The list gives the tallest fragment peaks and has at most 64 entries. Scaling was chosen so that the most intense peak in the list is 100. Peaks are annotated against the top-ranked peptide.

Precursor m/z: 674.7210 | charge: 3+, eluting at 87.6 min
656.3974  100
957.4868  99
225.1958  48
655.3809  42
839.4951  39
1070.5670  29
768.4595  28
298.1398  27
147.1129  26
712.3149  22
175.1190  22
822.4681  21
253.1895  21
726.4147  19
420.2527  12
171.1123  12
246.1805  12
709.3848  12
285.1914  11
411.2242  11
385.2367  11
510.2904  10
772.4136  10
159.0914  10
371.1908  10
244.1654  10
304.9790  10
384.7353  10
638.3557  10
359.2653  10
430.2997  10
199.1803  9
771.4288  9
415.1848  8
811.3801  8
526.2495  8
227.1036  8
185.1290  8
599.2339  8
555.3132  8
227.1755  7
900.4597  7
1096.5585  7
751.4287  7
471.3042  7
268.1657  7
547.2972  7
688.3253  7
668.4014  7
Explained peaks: 147.1129: y1+, 246.1805: y2+, 359.2653: y3+, 430.2997: y4+, 656.3974: y6+, 771.4288: y7+, 900.4597: y8+, 957.4868: y9+, 1070.5670: y10+, 285.1914: b2+, 655.3809: b6+, 768.4595: b7+, 384.7353: b7++, 839.4951: b8+, 420.2527: b8++, 268.1657: b2-NH3+, 638.3557: b6-NH3+, 751.4287: b7-NH3+, 822.4681: b8-NH3+, 171.1123: internal LG, 185.1290: internal AL, 199.1803: internal IL-CO, 227.1036: internal PE, 227.1755: internal IL, 298.1398: internal PEA, 371.1908: internal IDAA, 411.2242: internal PEAL, 415.1848: internal LGED, 510.2904: internal PEALV
Plausible peptides: {"(carb)-LKIDAALAILGEDPEALVK": 0.55, "LK(carb)IDAALAILGEDPEALVK": 0.30}
Taxon: Dreissena polymorpha; Neutral mass: 2021.141 Da

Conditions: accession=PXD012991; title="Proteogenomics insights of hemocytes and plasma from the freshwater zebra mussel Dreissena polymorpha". This sample is of Dreissena polymorpha origin. Peptides were produced with trypsin as the protease. For these measurements the instrument was Q Exactive.